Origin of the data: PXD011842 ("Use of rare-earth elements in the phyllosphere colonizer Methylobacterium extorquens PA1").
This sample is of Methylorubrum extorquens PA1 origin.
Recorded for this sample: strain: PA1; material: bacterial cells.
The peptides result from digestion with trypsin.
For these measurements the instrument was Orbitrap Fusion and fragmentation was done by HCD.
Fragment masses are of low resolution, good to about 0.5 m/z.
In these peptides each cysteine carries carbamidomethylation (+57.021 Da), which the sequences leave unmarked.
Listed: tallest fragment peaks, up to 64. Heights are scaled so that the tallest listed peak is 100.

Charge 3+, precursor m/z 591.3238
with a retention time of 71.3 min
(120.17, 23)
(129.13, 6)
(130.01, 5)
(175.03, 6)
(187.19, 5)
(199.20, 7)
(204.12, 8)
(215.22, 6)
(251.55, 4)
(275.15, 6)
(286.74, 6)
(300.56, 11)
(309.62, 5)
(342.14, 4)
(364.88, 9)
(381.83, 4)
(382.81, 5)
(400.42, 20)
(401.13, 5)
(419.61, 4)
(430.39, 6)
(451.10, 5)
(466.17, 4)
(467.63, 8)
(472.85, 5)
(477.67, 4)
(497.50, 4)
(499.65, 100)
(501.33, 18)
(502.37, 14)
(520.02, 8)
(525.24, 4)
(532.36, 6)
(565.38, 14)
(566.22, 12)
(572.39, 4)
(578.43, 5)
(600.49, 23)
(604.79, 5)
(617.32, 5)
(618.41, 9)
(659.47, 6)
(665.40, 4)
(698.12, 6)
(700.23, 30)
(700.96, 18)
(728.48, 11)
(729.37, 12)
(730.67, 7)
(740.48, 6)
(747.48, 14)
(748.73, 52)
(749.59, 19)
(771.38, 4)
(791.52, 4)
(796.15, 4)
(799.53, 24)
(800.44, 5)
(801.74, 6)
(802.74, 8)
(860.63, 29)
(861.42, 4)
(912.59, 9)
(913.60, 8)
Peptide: RTQDVQALIETELAGK (99%)
Elemental formula: C75H130N22O27
Calculated monoisotopic mass: 1770.9476 Da
Intensity explained: 28%
Observed mass: 1770.950 Da
Assigned peaks: 187.19 y2-17, 204.12 y2, 364.88 b6^2, 400.42 b7^2, 501.33 b4, 600.49 b5, 618.41 y6, 728.48 b6, 729.37 y7-18, 747.48 y7, 799.53 b7, 800.44 b7 isotope, 860.63 y8, 912.59 b8